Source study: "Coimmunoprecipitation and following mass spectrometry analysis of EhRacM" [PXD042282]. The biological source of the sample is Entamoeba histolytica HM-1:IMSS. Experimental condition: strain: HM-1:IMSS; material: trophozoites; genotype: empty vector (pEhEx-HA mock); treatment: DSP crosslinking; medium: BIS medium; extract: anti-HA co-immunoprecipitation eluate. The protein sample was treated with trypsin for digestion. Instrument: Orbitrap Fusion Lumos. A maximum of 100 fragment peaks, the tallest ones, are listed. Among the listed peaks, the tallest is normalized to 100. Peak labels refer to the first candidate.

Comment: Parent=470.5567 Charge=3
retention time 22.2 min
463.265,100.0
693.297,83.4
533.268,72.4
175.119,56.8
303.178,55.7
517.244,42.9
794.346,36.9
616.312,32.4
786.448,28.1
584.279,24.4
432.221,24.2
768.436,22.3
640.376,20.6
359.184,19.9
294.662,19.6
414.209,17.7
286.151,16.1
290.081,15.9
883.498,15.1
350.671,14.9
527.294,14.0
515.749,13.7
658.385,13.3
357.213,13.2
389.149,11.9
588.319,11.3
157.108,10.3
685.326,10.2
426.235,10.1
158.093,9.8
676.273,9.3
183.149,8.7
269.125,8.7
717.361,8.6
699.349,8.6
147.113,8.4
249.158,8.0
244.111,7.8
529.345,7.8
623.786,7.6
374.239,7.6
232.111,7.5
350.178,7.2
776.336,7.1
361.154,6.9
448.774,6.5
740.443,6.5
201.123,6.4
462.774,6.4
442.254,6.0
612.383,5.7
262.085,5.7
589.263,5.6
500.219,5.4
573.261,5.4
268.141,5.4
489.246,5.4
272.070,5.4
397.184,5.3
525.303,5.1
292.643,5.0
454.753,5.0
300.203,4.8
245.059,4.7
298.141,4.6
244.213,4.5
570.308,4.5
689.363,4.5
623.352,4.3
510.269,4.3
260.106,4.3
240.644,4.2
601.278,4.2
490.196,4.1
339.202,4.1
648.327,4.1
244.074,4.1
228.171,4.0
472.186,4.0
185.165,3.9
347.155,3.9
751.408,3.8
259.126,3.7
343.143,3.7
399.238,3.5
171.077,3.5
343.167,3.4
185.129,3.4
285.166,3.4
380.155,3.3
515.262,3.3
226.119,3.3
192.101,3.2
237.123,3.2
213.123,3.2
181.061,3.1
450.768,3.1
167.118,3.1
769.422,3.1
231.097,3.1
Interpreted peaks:
* 175.119 = y1
* 303.178 = y2
* 432.221 = y3
* 533.268 = y4
* 693.297 = y5
* 347.155 = y5++
* 794.346 = y6
* 228.171 = b2
* 357.213 = b3
* 517.244 = b4
* 259.126 = b4++
* 616.312 = b5
* 717.361 = b6
* 359.184 = b6++
* 157.108 = y1-H2O
* 158.093 = y1-NH3
* 285.166 = y2-H2O
* 286.151 = y2-NH3
* 414.209 = y3-H2O
* 515.262 = y4-H2O
* 676.273 = y5-NH3
* 776.336 = y6-H2O
* 339.202 = b3-H2O
* 500.219 = b4-NH3
* 699.349 = b6-H2O
* 350.178 = b6-H2O++
* 350.671 = b6-NH3++
* 489.246 = a4
* 588.319 = a5
* 689.363 = a6
* 201.123 = internal VT
* 231.097 = internal TE
* 232.111 = internal C[Carbamidomethyl]V-CO
* 244.074 = internal TC[Carbamidomethyl]-H2O
* 260.106 = internal C[Carbamidomethyl]V
* 262.085 = internal TC[Carbamidomethyl]
* 272.070 = internal EC[Carbamidomethyl]-H2O
* 290.081 = internal EC[Carbamidomethyl]
* 343.143 = internal C[Carbamidomethyl]VT-H2O
* 361.154 = internal C[Carbamidomethyl]VT
* 389.149 = internal VEC[Carbamidomethyl]
* 490.196 = internal EC[Carbamidomethyl]VT
What it could be:
  KVEC[Carbamidomethyl]VTC[Carbamidomethyl]TEQR | 0.99
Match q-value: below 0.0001
Taxon: Entamoeba histolytica